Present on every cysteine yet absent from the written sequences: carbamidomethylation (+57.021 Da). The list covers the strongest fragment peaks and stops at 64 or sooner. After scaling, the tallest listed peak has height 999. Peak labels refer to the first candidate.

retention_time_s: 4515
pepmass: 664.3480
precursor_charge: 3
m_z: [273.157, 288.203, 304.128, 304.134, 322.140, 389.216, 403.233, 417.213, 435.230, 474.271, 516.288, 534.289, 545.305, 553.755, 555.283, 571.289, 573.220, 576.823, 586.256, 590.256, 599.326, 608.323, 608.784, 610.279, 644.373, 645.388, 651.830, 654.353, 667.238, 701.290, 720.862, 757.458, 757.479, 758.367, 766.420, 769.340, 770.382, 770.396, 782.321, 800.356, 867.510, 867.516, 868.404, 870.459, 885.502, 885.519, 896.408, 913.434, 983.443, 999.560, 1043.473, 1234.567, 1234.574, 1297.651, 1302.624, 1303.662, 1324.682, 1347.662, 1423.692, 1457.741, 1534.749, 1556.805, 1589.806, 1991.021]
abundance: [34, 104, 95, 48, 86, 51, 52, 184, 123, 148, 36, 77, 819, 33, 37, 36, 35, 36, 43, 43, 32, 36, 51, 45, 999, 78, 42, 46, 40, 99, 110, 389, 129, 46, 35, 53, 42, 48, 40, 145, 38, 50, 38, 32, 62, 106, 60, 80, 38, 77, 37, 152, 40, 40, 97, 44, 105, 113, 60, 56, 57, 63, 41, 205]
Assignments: {"y5++": 273.157, "y2": 288.203, "b3-H2O": 304.128, "b3": 322.140, "y3": 403.233, "b4-H2O": 417.213, "b4": 435.230, "y4": 474.271, "b5-H2O": 516.288, "b5": 534.289, "y5": 545.305, "y11-NH3++": 599.326, "y6": 644.373, "y13-NH3++": 720.862, "y7": 757.458, "y14-NH3++": 770.396, "y8-H2O": 867.510, "y16-NH3++": 870.459, "y8": 885.519, "y9": 999.560, "b11": 1234.567, "y12-H2O": 1324.682, "b12": 1347.662, "y13": 1457.741, "y14": 1556.805, "p": 1991.021}
Assignment: SFSIVDQNTNQLVAADLR
Reliability: 99%
Precursor mass error: +5.1 ppm; Cleavages seen: 11 of 17; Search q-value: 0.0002; Precursor neutral mass: 1990.022 Da

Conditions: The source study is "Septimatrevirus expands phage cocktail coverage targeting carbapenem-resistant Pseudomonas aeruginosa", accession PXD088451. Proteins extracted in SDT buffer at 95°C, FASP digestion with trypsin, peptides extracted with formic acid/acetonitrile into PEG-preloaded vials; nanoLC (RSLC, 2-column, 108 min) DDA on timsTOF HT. Digested with trypsin. Instrument used: timsTOF HT.